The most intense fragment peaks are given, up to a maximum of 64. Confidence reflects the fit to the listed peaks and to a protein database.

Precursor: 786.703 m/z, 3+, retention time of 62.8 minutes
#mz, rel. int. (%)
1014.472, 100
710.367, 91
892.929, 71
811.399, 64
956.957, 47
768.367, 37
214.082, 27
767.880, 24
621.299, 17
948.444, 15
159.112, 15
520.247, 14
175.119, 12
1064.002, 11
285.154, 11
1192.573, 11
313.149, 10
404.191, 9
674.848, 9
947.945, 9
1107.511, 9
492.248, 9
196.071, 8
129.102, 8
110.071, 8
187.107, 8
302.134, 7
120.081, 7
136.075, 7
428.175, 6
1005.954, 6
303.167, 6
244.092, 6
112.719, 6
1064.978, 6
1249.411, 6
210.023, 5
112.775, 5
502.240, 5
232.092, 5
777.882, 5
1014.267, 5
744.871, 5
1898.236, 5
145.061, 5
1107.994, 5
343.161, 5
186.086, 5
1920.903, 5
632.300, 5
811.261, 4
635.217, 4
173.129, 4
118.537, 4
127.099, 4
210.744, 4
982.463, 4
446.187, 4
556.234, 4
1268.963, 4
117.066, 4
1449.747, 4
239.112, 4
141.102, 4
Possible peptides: {"GSSVDQYSN[+0.9840]ARPISENNYLSR": 0.99}
PTMs: deamidation on N9 | Calculated mass: 2357.0884 Da | Backbone bonds with an ion: 11 of 20 | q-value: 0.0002 | Source protein: acetyl-CoA C-acyltransferase (AXG93_4085s1170, A0A176WKD8) | Taxon: Marchantia polymorpha | Neutral mass: 2357.087 Da | Order not fixed by the main ion series: G1-S2, R11-I13, S14-S20
Interpreted peaks: 175.119: y_1 | 982.463: y_8 | 674.848: y_11^2 | 710.367: y_12^2 | 767.880: y_13^2 | 811.399: y_14^2 | 892.929: y_15^2 | 956.957: y_16^2 | 1014.472: y_17^2 | 1064.002: y_18^2 | 1107.511: y_19^2 | 145.061: b_2 | 232.092: b_3 | 446.187: b_5 | 947.945: y_16-H2O^2 | 948.444: y_16-NH3^2 | 1005.954: y_17-NH3^2 | 214.082: b_3-H2O | 313.149: b_4-H2O | 428.175: b_5-H2O | 556.234: b_6-H2O | 117.066: a_2 | 159.112: internal-SV-CO | 187.107: internal-SV | 244.092: internal-DQ | 302.134: internal-SVD | 343.161: internal-VDQ | 136.075: immonium Y

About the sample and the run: This sample is of Marchantia polymorpha origin. Sample conditions: run type: fraction series; material: thallus with rhizoids; pooled conditions: Tak-1, Tak-2, Mpfer-1, Mpmri-1; extract: strong cation exchange fractionation; fraction: SCX fraction 7. The proteins were cleaved with trypsin. MS instrument: Q Exactive Plus | fragmentation: HCD.